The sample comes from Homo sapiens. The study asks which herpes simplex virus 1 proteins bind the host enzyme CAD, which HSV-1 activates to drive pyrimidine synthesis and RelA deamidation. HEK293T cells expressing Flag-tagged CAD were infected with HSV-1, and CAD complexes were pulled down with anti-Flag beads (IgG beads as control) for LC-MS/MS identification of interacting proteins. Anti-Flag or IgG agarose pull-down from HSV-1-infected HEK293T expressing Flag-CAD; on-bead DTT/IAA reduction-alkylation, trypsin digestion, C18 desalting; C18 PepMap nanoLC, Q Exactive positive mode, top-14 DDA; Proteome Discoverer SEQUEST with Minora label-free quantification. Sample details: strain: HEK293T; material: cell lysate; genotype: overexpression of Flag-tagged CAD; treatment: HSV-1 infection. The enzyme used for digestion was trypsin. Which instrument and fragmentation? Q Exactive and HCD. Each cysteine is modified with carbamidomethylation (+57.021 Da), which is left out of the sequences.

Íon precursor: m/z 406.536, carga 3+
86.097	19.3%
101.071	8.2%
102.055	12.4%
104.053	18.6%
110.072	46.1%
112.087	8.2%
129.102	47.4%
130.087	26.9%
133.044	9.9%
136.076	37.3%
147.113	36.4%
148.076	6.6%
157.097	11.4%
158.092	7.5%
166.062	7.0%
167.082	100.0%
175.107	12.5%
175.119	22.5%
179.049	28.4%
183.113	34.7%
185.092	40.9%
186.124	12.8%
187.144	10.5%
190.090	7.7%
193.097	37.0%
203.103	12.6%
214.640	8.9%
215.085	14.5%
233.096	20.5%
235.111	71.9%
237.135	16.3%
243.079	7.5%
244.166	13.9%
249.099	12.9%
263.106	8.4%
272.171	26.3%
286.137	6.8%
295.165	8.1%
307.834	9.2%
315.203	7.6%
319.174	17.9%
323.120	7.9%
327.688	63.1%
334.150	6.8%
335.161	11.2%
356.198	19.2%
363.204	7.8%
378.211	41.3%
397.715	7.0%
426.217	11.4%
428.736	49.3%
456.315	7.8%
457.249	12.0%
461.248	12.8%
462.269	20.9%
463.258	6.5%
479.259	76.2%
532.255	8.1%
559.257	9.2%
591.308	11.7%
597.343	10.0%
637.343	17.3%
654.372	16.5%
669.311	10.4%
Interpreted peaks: 102.06 (a1) | 104.05 (imm(M)) | 112.09 (imm(R-NH3)) | 158.09 (y1-NH3) | 175.12 (y1) | 214.64 (y3(2+)) | 233.10 (a2) | 243.08 (b2-H2O) | 272.17 (y2) | 319.17 (y5-NH3(2+)) | 327.69 (y5(2+)) | 378.21 (y6(2+)) | 428.74 (y7(2+)) | 479.26 (y8(2+)) | 637.34 (y5-NH3) | 654.37 (y5)
Ranking:
- EMTTTPERPR: confident
Calculated monoisotopic mass: 1216.5870 Da | Bonds covered: 7 of 9 | Observed mass: 1216.586 Da | Residues whose order the peaks leave open: E1-M2, P6-E7